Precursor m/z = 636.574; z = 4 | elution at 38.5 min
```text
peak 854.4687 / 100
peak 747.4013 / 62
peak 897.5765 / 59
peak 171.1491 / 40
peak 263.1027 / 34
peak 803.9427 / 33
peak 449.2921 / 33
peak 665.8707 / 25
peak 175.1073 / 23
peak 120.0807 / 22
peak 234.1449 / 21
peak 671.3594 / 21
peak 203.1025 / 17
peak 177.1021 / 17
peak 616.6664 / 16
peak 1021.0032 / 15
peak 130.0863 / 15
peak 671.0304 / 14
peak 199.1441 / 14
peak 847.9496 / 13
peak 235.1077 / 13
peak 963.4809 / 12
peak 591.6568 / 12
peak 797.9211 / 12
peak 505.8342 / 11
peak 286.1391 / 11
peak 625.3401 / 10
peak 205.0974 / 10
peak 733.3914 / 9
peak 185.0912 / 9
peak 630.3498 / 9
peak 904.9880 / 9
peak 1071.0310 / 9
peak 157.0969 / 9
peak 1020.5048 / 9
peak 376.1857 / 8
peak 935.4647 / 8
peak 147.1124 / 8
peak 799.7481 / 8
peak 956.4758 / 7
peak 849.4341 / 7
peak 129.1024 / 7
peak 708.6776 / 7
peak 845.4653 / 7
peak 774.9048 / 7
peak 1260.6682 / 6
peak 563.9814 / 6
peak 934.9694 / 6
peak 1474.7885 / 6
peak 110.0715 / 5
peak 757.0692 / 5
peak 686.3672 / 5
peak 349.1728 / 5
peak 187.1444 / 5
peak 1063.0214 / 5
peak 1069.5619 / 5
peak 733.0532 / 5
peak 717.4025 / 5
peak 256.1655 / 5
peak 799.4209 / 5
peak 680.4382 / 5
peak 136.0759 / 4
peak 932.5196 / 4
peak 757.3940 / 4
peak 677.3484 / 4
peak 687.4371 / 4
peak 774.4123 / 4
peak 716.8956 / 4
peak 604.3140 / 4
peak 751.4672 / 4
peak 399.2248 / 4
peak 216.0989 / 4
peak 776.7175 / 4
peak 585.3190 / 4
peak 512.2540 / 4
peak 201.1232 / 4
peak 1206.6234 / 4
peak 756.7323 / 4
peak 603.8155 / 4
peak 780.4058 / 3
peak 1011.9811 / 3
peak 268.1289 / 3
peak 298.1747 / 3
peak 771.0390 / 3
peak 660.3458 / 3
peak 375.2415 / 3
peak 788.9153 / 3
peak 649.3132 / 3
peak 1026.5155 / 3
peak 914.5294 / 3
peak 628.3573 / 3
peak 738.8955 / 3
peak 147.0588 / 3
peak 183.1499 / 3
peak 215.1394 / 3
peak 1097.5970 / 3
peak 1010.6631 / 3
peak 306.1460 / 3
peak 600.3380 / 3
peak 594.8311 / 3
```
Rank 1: VVGFTNGC(+71.04)FDLLHLGHLHSFMK (0.90)
Chemical formula: C117H175N31O29S2 | Intensity explained: 23% | Backbone bonds with an ion: 15 of 21 | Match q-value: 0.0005 | Protein: Bifunctional protein HldE (hldE, B2UNE1) | Residues: 362-383
Marked peaks: y1 +K (147.1124), y4 +SFM (512.2540), y5 +H (649.3132), y8 +GHL (956.4758), y9 +L (1069.5619), y10 +H (1206.6234), y10++ (603.8155), y12++ +LL (716.8956), y13++ +D (774.4123), y14++ +F (847.9496), y15++ +C(+71.04) (934.9694), y16++ +G (963.4809), y17++ +N (1020.5048), y18++ +T (1071.0310), b2 +VV (199.1441), b3 +G (256.1655), y1-H2O (129.1024), y1-NH3 (130.0863), y17-NH3++ (1011.9811), a2 (171.1491), imm(H) (110.0715), imm(F) (120.0807), y10++ isotope (604.3140), y12++ isotope (717.4025), y15++ isotope (935.4647), y17++ isotope (1021.0032)

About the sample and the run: The biological material was derived from Akkermansia muciniphila ATCC BAA-835. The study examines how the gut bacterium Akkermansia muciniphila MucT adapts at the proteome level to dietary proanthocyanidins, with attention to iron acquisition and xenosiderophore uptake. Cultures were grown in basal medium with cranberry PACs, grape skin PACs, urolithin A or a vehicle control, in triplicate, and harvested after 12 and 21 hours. Sample details: strain: MucT (ATCC BAA-835); material: cells; medium: basal medium; treatment: vehicle control; time: 12 h. The enzyme used for digestion was trypsin. The mass spectrometer used was Orbitrap Exploris 480, with HCD as the fragmentation method.